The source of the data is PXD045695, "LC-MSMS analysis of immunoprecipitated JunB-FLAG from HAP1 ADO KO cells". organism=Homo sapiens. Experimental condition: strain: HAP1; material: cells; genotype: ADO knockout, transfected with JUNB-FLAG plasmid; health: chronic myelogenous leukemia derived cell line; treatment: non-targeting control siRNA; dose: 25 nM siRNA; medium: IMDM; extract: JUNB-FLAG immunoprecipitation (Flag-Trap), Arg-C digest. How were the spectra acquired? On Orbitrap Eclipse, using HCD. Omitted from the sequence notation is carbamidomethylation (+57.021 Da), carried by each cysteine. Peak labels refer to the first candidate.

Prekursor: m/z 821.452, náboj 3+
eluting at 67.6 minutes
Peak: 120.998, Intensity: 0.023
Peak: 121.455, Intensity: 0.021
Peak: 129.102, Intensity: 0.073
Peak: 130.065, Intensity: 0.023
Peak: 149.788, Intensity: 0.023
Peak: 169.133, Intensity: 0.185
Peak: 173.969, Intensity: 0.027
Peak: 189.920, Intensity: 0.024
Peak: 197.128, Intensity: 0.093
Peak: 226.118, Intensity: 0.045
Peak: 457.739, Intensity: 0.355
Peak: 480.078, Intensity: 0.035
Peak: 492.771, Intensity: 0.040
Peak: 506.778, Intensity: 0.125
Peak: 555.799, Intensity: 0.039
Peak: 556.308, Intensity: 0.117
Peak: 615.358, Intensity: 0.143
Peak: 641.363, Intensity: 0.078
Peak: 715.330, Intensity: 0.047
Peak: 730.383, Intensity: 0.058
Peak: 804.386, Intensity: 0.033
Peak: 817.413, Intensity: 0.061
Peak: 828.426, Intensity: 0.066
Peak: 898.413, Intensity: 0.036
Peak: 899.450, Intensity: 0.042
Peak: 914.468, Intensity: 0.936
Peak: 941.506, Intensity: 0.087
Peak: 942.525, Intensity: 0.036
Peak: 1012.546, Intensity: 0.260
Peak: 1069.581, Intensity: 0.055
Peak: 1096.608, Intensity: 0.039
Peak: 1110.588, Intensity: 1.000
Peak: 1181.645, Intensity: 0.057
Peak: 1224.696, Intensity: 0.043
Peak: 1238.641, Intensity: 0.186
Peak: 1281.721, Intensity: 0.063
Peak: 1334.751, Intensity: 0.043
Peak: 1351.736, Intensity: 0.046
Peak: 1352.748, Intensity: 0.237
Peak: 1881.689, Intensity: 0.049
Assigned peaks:
m/z 169.13: int(PV-CO)
m/z 197.13: int(PV)
m/z 226.12: int(GAP)
m/z 457.74: y8++
m/z 506.78: b9++
m/z 555.80: y10++
m/z 556.31: b10++
m/z 615.36: y5
m/z 641.36: b12++
m/z 730.38: y6
m/z 817.41: y7
m/z 828.43: b7
m/z 914.47: y8
m/z 941.51: b8
m/z 1012.55: b9
m/z 1110.59: y10
m/z 1224.70: b11
m/z 1238.64: y12
m/z 1281.72: b12
m/z 1334.75: b13-H2O
m/z 1351.74: y13
m/z 1352.75: b13
Proposed peptide: KTDPWSLLAVLGAPVPSDLQAQR 0.99
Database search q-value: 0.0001
Organism: Homo sapiens
Measured neutral mass: 2461.334 Da
Order not shown by the fragments: K1-L7, P14-V15, L19-R23